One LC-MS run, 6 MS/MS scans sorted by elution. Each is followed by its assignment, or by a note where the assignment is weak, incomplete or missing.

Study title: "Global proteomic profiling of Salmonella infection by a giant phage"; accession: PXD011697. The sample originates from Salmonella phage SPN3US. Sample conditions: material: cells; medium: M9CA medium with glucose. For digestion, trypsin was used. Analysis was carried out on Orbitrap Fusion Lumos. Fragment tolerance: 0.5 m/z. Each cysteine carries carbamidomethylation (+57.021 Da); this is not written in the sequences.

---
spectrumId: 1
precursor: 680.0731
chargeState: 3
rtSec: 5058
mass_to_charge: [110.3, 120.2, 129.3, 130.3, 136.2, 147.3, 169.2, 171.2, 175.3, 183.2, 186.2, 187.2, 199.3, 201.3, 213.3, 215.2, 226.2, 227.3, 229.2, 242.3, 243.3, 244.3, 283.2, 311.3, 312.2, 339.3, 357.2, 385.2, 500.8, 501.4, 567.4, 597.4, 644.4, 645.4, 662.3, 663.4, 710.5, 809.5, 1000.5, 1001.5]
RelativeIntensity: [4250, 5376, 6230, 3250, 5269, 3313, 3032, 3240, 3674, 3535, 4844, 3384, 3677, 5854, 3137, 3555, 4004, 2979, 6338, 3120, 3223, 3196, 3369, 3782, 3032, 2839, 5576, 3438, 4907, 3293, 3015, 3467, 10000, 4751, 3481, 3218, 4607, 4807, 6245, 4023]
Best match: LKEILIVVEPMQPLSISK as its M+1 isotope
Conf.: confident
Fragment annotation: 186.2 b3++ | 500.8 y9++ | 597.4 b5 | 644.4 y6 | 645.4 y6 isotope | 710.5 b6 | 809.5 b7 | 1000.5 y9 | 1001.5 y9 isotope

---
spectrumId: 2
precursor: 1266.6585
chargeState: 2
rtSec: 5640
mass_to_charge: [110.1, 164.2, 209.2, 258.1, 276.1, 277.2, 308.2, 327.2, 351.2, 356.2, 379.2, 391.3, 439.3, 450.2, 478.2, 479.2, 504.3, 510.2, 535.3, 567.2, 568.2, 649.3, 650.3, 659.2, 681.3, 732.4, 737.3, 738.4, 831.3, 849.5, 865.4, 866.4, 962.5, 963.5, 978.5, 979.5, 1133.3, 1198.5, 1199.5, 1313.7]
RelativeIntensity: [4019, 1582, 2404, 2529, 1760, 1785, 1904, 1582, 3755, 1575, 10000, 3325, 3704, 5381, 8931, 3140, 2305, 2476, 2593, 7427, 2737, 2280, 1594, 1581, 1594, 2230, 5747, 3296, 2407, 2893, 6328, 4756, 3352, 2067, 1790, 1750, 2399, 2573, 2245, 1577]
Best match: AVAHVGNTVISGLN(+0.98)GYIGAGIGAYEK
Conf.: leaning
Fragment annotation: 110.1 immonium H | 258.1 y2-H2O | 276.1 y2 | 351.2 a4 | 379.2 b4 | 439.3 y3 | 478.2 b5 | 479.2 b5 isotope | 510.2 y4 | 535.3 b6 | 567.2 y5 | 568.2 y5 isotope | 649.3 b7 | 732.4 b8-H2O | 737.3 y7 | 738.4 y7 isotope | 831.3 b9-H2O | 849.5 b9 | 865.4 y9 | 962.5 b10 | 963.5 b10 isotope | 978.5 y10 | 1198.5 y12 | 1199.5 y12 isotope | 1313.7 y13

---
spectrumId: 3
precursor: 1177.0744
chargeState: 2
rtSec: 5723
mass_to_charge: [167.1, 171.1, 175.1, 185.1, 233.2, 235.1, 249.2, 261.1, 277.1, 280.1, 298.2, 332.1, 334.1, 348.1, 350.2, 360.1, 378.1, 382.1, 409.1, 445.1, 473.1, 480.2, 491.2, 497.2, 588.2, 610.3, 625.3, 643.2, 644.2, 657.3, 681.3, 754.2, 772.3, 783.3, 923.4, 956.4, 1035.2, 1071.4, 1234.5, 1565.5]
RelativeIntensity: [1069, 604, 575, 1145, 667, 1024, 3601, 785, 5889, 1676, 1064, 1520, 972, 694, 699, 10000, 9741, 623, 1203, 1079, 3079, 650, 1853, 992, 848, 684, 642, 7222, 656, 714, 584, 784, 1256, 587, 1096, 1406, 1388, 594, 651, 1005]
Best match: (+26.02)-SYTLPSLPYAYDALEPHFDK
Conf.: fairly confident
Fragment annotation: 249.2 a2 | 277.1 b2 | 350.2 a3 | 360.1 b3-H2O | 378.1 b3 | 409.1 y3 | 473.1 b4-H2O | 491.2 b4 | 588.2 b5 | 625.3 y5-H2O | 643.2 y5 | 644.2 y5 isotope | 657.3 b6-H2O | 754.2 y6-H2O | 772.3 y6 | 783.3 y13++ | 923.4 y16-H2O++ or y16-NH3++ | 956.4 y8 | 1071.4 y9 | 1234.5 y10 | 1565.5 y13

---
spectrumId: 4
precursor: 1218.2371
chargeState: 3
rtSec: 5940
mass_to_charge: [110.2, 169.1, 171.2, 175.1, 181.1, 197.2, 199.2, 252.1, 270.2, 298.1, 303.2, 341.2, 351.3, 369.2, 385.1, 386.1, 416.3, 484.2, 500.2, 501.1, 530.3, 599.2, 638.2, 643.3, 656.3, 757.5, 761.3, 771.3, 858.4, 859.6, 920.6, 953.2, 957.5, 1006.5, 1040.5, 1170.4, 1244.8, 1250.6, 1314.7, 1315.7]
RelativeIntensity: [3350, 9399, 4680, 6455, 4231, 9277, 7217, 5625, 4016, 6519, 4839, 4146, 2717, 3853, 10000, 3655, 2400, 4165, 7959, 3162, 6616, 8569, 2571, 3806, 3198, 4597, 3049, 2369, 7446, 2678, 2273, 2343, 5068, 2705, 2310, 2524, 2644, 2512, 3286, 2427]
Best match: VPTADDGSYCVLNW(+31.99)GNHFWSPIM(+15.99)VTNINIQR
Conf.: tentative
Runners-up: VPTADDGSYCVLNWGNHFW(+31.99)SPIM(+15.99)VTNINIQR - tentative
The peaks do not settle the modification site.
Fragment annotation under the best match: 110.2 immonium H | 169.1 a2 | 175.1 y1 | 197.2 b2 | 270.2 a3 | 298.1 b3 | 303.2 y2 | 351.3 b4-H2O | 369.2 b4 | 416.3 y3 | 484.2 b5 | 530.3 y4 | 599.2 b6 | 638.2 b7-H2O | 643.3 y5 | 656.3 b7 | 757.5 y6 | 858.4 y7 | 859.6 y7 isotope | 957.5 y8 | 1170.4 b20++ | 1244.8 y20++ | 1250.6 a12 | 1314.7 y11 | 1315.7 y11 isotope

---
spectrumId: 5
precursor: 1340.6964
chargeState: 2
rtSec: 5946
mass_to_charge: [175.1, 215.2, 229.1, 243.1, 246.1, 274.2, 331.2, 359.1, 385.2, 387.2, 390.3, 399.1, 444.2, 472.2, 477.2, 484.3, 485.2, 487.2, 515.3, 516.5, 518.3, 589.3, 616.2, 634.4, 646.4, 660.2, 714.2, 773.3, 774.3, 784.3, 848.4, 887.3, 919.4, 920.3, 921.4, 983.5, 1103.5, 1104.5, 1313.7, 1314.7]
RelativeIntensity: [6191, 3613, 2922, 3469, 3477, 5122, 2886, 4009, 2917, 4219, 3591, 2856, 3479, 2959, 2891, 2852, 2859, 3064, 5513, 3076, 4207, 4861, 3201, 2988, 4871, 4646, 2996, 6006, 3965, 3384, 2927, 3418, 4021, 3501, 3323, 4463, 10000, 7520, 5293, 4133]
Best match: AAMLQTGEAQFAFPIPYEQAALLAK as its M+1 isotope
Conf.: fairly confident
Fragment annotation: 246.1 a3 | 274.2 b3 | 331.2 y3 | 387.2 b4 | 444.2 y4 | 515.3 y5 or b5 | 616.2 b6 | 714.2 y7 | 784.3 b8-H2O | 983.5 b10-H2O | 1103.5 y10 | 1104.5 y10 isotope | 1313.7 y12 | 1314.7 y12 isotope

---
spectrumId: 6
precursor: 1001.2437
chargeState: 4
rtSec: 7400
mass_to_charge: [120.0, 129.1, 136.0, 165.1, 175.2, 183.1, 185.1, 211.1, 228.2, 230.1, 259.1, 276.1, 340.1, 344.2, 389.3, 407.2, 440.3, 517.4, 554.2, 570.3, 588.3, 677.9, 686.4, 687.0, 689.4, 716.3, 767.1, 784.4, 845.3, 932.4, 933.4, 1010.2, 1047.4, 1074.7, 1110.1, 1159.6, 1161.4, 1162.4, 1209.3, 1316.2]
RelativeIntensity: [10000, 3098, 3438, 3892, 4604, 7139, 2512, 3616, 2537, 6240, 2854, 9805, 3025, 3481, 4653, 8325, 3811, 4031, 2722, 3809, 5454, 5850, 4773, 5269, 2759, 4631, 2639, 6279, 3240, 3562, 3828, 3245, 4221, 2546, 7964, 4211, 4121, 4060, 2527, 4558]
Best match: FQAANLQVHNIYAEYVHFADLNAPLNDSEQAQLTR as its M+1 isotope
Conf.: doubtful
Runners-up: FQAAN(+0.98)LQVHNIYAEYVHFADLNAPLNDSEQAQLTR - doubtful; FQ(+0.98)AANLQVHNIYAEYVHFADLNAPLNDSEQAQLTR - doubtful; FQAANLQVHN(+0.98)IYAEYVHFADLNAPLNDSEQAQLTR - doubtful
Fragment annotation under the best match: 120.0 immonium F | 136.0 immonium Y | 175.2 y1 | 276.1 y2 or b2 | 389.3 y3 | 517.4 y4 | 588.3 y5 | 686.4 y12++ | 716.3 y6 | 845.3 y7 | 932.4 y8 | 1047.4 y9 | 1161.4 y10